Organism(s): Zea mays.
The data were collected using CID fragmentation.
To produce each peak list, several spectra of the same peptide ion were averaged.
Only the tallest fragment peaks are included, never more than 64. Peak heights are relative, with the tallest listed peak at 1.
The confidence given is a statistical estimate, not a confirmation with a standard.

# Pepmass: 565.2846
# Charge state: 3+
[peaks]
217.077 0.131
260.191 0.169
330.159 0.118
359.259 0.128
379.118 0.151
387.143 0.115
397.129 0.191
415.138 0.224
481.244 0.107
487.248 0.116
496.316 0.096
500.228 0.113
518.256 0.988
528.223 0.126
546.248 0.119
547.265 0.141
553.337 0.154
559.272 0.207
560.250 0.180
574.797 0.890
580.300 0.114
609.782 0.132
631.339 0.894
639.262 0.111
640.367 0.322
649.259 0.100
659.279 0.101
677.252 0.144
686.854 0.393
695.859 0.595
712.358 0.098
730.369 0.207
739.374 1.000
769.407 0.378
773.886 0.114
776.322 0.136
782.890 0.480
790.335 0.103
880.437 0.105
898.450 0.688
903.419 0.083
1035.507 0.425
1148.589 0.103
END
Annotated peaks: 739.37: y13++, 518.26: y9++, 631.34: y11++, 574.80: y10++, 898.45: y8, 695.86: y12++, 782.89: y14++, 1035.51: y9, 686.85: y12-H2O++, 769.41: y7, 640.37: y6, 415.14: b4-H2O, 559.27: p-H2O+++, 730.37: y13-H2O++, 260.19: y2, 553.34: y5, 217.08: b2, 359.26: y3, 528.22: b5-H2O, 330.16: internal SEI, 773.89: y14-H2O++, 880.44: y8-H2O, 1148.59: y10, 659.28: b12-H2O++, 496.32: y4
Peptide call: ESSEIIHEESGHVLK
ID confidence: secure, 99%
Molecular formula: C72H116N20O27
Calculated monoisotopic mass: 1692.8319 Da
Explained intensity: 80%
Bonds covered: 13 of 14